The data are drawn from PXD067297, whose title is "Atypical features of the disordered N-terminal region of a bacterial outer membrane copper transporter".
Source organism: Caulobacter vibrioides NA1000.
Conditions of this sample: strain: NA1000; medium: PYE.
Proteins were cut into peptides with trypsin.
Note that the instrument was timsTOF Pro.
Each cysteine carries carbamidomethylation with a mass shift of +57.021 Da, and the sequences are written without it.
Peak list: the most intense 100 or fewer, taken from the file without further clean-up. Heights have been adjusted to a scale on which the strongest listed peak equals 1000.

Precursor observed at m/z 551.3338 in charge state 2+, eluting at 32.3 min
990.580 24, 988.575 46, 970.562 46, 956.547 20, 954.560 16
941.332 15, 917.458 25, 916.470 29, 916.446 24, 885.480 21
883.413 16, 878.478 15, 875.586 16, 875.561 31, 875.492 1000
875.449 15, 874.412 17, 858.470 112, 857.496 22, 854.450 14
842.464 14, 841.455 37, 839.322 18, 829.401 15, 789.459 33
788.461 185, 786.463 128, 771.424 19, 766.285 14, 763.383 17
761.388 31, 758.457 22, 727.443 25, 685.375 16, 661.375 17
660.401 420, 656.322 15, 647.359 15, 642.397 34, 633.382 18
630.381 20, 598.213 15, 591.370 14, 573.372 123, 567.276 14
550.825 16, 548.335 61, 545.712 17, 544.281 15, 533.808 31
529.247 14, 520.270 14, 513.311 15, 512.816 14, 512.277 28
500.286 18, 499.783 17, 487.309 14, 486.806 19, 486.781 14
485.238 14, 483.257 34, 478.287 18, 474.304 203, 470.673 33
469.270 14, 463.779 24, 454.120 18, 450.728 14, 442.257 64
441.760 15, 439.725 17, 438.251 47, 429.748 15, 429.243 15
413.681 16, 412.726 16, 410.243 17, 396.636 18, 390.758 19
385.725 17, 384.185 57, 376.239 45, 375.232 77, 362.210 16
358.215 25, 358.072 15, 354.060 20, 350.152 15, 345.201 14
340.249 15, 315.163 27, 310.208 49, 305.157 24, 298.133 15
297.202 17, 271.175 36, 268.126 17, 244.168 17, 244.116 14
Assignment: LLSQSVVSLR 0.99
PTMs: none | Formula: C48H88N14O15 | Calculated monoisotopic mass: 1100.6554 Da | Precursor error: -2.1 ppm | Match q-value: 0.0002 | Protein match: histidine kinase (CCNA_01352, A0A0H3C728) | Protein's organism: Caulobacter vibrioides | Order not fixed by the main ion series: S8-R10
Fragment annotation: 875.492 y8, 660.401 y6, 474.304 y4, 788.461 y7, 573.372 y5, 858.470 y8-NH3, 375.232 y3, 442.257 b4, 438.251 y8²⁺, 970.562 y9-H2O, 988.575 y9, 271.175 y2-NH3, 642.397 y6-H2O, 789.459 y7 M+1, 512.277 b5-NH3, 315.163 int(QSV), 727.443 b7, 358.215 y3-NH3, 857.496 y8-H2O, 771.424 y7-NH3, 385.725 y7-H2O²⁺, 429.748 y8-H2O²⁺ M+1, 429.243 y8-H2O²⁺